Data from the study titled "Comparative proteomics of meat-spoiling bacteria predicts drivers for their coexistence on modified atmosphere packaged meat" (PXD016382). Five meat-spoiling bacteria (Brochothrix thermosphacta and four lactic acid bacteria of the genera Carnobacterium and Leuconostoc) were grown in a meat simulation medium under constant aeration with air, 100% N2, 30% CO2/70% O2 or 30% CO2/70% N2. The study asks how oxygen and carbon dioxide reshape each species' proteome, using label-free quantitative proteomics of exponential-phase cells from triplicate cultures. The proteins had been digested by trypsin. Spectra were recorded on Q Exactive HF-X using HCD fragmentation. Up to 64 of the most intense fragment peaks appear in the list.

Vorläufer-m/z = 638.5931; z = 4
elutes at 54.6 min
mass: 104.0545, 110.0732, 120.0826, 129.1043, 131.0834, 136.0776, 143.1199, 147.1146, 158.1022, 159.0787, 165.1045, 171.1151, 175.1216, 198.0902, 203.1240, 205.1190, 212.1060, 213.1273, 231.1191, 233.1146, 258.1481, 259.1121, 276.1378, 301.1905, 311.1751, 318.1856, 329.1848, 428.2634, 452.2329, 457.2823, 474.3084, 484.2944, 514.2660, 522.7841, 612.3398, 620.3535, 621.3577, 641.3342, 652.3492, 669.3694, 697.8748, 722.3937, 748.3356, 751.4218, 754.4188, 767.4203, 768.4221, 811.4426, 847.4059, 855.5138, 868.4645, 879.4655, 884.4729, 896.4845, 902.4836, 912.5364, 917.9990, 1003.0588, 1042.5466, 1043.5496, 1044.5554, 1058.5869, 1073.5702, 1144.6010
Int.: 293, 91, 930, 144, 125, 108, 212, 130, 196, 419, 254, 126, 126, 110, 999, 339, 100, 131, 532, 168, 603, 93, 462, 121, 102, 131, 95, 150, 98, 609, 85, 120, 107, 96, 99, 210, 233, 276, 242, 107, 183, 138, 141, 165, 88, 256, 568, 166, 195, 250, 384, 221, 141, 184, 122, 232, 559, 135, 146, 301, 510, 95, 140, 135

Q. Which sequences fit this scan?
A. TGVMGTGIVNNLLHAGHQVTVYNR
Match confidence: high, 99%
Runners-up: -

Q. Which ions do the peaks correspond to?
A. 258.15 b3 | 918.00 y16 2+ | 159.08 b2 | 868.46 y15 2+ | 104.05 Imm-M | 641.33 y11 2+ | 652.35 y5 | 697.87 y12 2+ | 811.44 y14 2+ | 751.42 y6 | 1073.57 y20-NH3 2+ | 1144.60 y10 | 1003.06 y18 2+ | 175.12 y1 | 131.08 a2 | 136.08 Imm-Y | 311.18 internal QVT-H2O | 612.34 y16 3+ | 452.23 y3 | 329.18 internal QVT | 110.07 Imm-H | 754.42 y13 2+

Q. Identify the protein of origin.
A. NAD(P)-dependent oxidoreductase (KII88_04755, A0AB35FZB0, Leuconostoc gelidum), residues 8 to 31; number of other genes with the same peptide: 1.

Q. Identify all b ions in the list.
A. b2 and b3.

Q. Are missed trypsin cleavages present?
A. None were missed.

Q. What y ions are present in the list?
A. y1, y3, y5, y6, y10, y11, y12, y13, y14, y15, y16 and y18.